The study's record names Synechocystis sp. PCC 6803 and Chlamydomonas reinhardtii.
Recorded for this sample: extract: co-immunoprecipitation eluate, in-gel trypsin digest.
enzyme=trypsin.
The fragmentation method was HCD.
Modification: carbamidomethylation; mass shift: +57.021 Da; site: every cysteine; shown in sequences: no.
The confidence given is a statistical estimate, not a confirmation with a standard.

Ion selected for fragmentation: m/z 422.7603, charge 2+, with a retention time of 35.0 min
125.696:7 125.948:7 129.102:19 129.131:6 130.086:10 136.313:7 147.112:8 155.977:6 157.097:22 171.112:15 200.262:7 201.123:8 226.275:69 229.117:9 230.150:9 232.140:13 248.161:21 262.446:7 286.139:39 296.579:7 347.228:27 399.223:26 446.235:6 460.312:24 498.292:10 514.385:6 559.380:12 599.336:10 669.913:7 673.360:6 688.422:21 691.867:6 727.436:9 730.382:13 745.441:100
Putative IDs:
  GVEIVTVK, probable, 95%
Modifications: none
Error: -0.6 ppm
Intensity explained: 35%
Source protein: glutamate synthase (NADH) (CHLRE_13g592200v5, A0A2K3D151)
Neutral mass: 843.506 Da
Annotated peaks: 147.112 is y1, 347.228 is y3, 559.380 is y5, 688.422 is y6, 157.097 is b2, 286.139 is b3, 399.223 is b4, 498.292 is b5, 599.336 is b6, 130.086 is y1-NH3, 129.102 is a2